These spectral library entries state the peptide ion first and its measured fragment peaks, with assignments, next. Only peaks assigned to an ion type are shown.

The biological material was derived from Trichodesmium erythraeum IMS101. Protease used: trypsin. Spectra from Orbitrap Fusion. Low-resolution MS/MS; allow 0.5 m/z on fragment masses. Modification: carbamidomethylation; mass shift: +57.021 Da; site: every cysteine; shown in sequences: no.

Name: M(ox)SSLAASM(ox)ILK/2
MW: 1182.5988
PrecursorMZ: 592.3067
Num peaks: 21
147.02 18 y1
207.00 34 a2
216.97 13 b2-H2O
235.01 100 b2
242.13 19 y2-H2O
260.12 17 y2
304.04 27 b3-H2O
322.01 16 b3
373.20 17 y3
520.24 9 y4
607.29 26 y5
608.29 9 y5 M+1
678.36 46 y6
679.28 19 y6 M+1
731.35 8 y7-H2O
749.32 74 y7
750.36 23 y7 M+1
862.40 32 y8
863.36 15 y8 M+1
949.43 26 y9
1036.45 12 y10
Probability: 0.99

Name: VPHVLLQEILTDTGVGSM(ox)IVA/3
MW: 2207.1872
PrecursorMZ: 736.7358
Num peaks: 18
188.94 22 y2
334.08 13 b3
405.09 14 a4
433.24 13 b4
458.65 20 b8++
518.10 10 y5-H2O
546.27 21 b5
659.28 17 b6
749.80 13 b14-H2O++
759.31 19 b14++ or a7
787.38 35 b7
788.36 12 b7 M+1
916.39 100 b8
917.43 47 b8 M+1
1029.48 66 b9
1030.47 32 b9 M+1
1142.52 24 b10
1143.57 16 b10 M+1
Probability: 0.99

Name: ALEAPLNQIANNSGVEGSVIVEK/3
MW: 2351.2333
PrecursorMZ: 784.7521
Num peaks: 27
129.05 14 y1-H2O
147.16 14 y1
157.08 96 a2
185.11 88 b2
258.13 19 y2-H2O
276.16 29 y2
314.13 62 b3
375.20 44 y3
385.17 25 b4
488.26 42 y4
489.24 12 y4 M+1
587.32 21 y5
595.26 13 b6
674.32 13 y6
731.38 83 y7
732.36 40 y7 M+1
820.36 18 b8-NH3
837.33 35 b8
838.34 15 b8 M+1
842.40 19 y8-H2O
860.40 100 y8
861.40 67 y8 M+1
959.43 18 y9
1016.45 66 y10
1017.45 38 y10 M+1
1103.47 29 y11 or b22++
1217.50 12 y12
Probability: 0.99